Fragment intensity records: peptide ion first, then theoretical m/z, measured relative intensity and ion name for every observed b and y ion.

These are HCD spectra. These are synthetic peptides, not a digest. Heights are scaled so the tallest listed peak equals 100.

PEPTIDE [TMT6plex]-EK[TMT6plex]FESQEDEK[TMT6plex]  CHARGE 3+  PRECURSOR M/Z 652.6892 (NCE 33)
359.213, 14 <b1>
376.276, 50 <y1>
432.273, 21 <b3++>
496.794, 71 <b4++>
505.318, 71 <y2>
540.310, 29 <b5++>
604.340, 50 <b6++>
620.345, 71 <y3>
668.861, 43 <b7++>
726.375, 100 <b8++>
749.388, 29 <y4>
790.896, 21 <b9++>
799.427, 29 <y9++>
964.478, 29 <y6>
992.582, 7 <b4>

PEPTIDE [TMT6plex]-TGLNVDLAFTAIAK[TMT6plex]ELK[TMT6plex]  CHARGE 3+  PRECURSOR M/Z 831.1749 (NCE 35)
376.276, 100 <y1>
388.239, 20 <b2>
489.360, 40 <y2>
523.852, 40 <y5++>
580.394, 40 <y6++>
615.366, 40 <b4>
615.913, 20 <y7++>
618.402, 40 <y3>
714.435, 20 <b5>
775.490, 20 <y10++>
829.462, 80 <b6>
832.032, 40 <y11++>
889.545, 40 <y12++>
937.561, 20 <b14++>
942.546, 20 <b7>
975.660, 40 <y4>
1002.083, 40 <b15++>
1013.583, 40 <b8>
1046.697, 100 <y5>
1058.625, 40 <b16++>
1159.781, 40 <y6>
1230.819, 20 <y7>

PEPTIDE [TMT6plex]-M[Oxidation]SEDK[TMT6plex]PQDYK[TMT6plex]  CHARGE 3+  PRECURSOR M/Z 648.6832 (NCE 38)
376.276, 18 <y1>
377.206, 5 <b1>
440.242, 5 <y5++>
533.286, 6 <b5++>
539.339, 67 <y2>
593.280, 1 <b3>
618.871, 100 <y6++>
645.842, 1 <b7++>
654.366, 11 <y3>
676.385, 7 <y7++>
703.355, 10 <b8++>
708.307, 9 <b4>
740.906, 17 <y8++>
782.425, 3 <y4>
784.422, 16 <y9++>
879.477, 20 <y5>